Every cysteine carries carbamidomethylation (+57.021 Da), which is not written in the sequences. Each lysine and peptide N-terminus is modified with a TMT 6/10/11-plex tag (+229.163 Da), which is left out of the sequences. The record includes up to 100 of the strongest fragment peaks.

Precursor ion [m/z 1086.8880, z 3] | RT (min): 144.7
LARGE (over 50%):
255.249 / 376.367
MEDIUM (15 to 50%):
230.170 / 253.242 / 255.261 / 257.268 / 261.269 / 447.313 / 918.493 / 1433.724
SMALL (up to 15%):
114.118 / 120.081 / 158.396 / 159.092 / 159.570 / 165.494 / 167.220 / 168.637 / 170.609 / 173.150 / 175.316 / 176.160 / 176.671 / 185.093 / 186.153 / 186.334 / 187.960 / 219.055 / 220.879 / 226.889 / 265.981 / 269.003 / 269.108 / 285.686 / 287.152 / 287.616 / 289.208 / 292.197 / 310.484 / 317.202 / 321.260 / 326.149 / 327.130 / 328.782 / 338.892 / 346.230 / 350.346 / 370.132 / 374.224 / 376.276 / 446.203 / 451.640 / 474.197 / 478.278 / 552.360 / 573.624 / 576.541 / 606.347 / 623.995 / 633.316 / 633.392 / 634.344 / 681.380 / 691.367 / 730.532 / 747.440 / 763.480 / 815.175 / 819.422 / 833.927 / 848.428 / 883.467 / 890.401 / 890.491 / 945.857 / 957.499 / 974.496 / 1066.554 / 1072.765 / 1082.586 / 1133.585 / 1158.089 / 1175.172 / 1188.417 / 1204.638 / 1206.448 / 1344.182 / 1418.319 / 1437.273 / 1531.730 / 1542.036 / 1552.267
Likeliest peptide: SGPYGQVFRPDNFVFGQSGAGNNWAK 90%
Mods: only the fixed ones | Theoretical neutral mass: 3257.6412 Da | Precursor mass error: +0.3 ppm | From protein: Tubulin beta chain (A0A3Q2DJM2) | Position in protein: 78-103 | Species: Cyprinodon variegatus | Observed mass: 3257.642 Da | Residues the ladder does not order: P3-Y4, F8-D11, N12-Q17, S18-N22
Peak identities: {"immonium F": 120.081, "immonium W": 159.092, "intact tag": 230.170, "a1": 289.208, "b1": 317.202, "PDN internal": 327.130, "a2": 346.230, "b2": 374.224, "y1": 376.276, "PYGQ internal": 446.203, "y2": 447.313, "PDNF internal": 474.197, "a4": 606.347, "y3": 633.392, "b4": 634.344, "b5": 691.367, "y4": 747.440, "b6": 819.422, "a7": 890.491, "b7": 918.493, "y9": 1133.585, "b9-NH3": 1204.638, "b11": 1433.724}

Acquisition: Species: Cyprinodon variegatus. Recorded for this sample: run type: fraction series; material: liver; sex: male; TMT mix: 5 ethinyl estradiol 100 ng/L pools and 5 solvent control (DMSO) pools; time: 7 days exposure. enzyme=trypsin. What were the spectra measured on? LTQ Orbitrap Elite.